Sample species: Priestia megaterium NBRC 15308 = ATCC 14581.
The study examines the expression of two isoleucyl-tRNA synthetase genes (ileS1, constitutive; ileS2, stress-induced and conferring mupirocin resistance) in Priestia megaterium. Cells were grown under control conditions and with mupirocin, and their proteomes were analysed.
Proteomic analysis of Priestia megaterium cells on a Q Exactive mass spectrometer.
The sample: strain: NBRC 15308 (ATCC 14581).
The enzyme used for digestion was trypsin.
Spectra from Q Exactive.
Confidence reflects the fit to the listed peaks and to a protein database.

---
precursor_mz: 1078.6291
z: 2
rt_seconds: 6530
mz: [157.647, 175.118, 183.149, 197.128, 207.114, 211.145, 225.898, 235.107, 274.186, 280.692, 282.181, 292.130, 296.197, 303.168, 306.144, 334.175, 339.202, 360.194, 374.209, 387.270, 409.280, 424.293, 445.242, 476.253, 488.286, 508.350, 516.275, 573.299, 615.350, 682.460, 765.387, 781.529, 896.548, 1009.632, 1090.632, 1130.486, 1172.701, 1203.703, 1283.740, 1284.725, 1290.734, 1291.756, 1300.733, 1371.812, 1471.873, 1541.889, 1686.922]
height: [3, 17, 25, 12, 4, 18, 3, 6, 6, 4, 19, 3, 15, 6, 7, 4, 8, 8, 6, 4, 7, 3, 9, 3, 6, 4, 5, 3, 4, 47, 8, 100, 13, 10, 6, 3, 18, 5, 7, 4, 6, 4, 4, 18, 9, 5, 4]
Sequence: GIPIAYAVAQYLDVPVVIVR - confident, 98%
Modified residues: none | Chemical formula: C103H166N24O26 | Precursor mass error: +1.5 ppm | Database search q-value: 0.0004 | Precursor neutral mass: 2155.244 Da | Order not fixed by the main ion series: G1-Y6, A7-V8, A9-Q10, P15-V17
Identified fragments:
* 175.12 = y1
* 274.19 = y2
* 387.27 = y3
* 682.46 = y6
* 781.53 = y7
* 896.55 = y8
* 1009.63 = y9
* 1172.70 = y10
* 1371.81 = y12
* 1541.89 = y14
* 615.35 = b6
* 1283.74 = y11-NH3
* 183.15 = internal IP-CO
* 197.13 = internal VP
* 207.11 = internal AY-CO
* 211.15 = internal IP
* 235.11 = internal AY
* 282.18 = internal PIA
* 292.13 = internal QY
* 296.20 = internal VPV
* 306.14 = internal AYA
* 334.18 = internal YAV
* 409.28 = internal PVVI
* 445.24 = internal PIAY
* 476.25 = internal AQYL
* 508.35 = internal PVVIV